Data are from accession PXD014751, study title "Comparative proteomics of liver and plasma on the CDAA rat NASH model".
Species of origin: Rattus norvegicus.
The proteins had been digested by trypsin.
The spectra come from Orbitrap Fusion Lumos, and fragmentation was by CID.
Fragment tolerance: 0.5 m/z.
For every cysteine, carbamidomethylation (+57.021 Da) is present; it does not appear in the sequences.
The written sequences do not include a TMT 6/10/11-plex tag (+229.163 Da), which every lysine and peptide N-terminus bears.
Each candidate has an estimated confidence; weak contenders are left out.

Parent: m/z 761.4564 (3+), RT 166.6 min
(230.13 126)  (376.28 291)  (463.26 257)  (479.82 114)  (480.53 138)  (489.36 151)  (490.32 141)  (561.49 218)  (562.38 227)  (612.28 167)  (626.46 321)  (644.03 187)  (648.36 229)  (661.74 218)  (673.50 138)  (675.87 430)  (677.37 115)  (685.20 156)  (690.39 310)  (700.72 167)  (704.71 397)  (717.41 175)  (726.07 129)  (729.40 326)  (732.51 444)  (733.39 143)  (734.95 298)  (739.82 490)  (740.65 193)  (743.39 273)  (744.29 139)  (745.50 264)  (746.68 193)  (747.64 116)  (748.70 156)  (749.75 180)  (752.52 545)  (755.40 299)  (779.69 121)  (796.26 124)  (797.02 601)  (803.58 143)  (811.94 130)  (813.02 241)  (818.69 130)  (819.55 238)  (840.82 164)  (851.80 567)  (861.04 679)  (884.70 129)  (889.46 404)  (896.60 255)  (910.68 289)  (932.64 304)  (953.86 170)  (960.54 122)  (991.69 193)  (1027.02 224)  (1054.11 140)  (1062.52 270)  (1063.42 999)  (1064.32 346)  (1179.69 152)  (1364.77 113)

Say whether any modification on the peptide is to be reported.
No reportable modification.

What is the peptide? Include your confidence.
ATISYKEVLEQVSK (confidence 99%)

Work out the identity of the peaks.
376.28 [y1], 463.26 [y2], 562.38 [y3], 626.46 [b7++], 675.87 [b8++], 690.39 [y4], 732.51 [b9++], 797.02 [b10++], 819.55 [y5], 861.04 [b11++], 884.70 [y11++], 910.68 [b12++], 932.64 [y6], 991.69 [y13++]

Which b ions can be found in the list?
b7, b8, b9, b10, b11 and b12.

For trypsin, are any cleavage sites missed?
The peptide has 1, after K6.

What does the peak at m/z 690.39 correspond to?
m/z 690.39 is y4: the last 4 residues (QVSK), charge 1+.